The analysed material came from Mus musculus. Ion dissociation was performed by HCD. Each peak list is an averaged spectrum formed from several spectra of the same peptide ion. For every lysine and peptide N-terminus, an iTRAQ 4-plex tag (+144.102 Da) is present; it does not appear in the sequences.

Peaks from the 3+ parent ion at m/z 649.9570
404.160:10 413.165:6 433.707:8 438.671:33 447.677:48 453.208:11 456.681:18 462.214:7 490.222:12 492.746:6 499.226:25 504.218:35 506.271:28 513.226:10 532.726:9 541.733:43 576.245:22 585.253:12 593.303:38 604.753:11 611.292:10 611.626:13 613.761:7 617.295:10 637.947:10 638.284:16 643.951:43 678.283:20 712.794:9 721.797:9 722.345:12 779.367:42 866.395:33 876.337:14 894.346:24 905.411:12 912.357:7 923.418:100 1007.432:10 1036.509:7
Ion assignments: 404.160 = b6-H2O²⁺; 413.165 = b6²⁺; 433.707 = y8²⁺; 447.677 = b7-H2O²⁺; 453.208 = y9-H2O²⁺; 456.681 = b7²⁺; 462.214 = y9²⁺; 492.746 = b9-H3PO4²⁺; 504.218 = b8-H2O²⁺; 506.271 = y4; 513.226 = b8²⁺; 532.726 = b9-H2O²⁺; 541.733 = b9²⁺; 576.245 = b10-H2O²⁺; 585.253 = b10²⁺; 593.303 = y5; 604.753 = b11-H2O²⁺; 613.761 = b11²⁺; 617.295 = p-H3PO4³⁺; 643.951 = p-H2O³⁺; 678.283 = b12²⁺; 712.794 = b13-H2O²⁺; 721.797 = b13²⁺; 722.345 = y6; 779.367 = y7; 866.395 = y8; 894.346 = b7-H2O; 905.411 = y9-H2O; 912.357 = b7; 923.418 = y9; 1007.432 = b8-H2O; 1036.509 = y10
Best hit: THS(+79.97)TSSSIGSGESPFSR
Est. probability: 45%
Next best: THSTS(+79.97)SSIGSGESPFSR (25%); THST(+79.97)SSSIGSGESPFSR (15%); T(+79.97)HSTSSSIGSGESPFSR (10%)
Source protein: Protein NDRG3 (Ndrg3, Q9QYF9)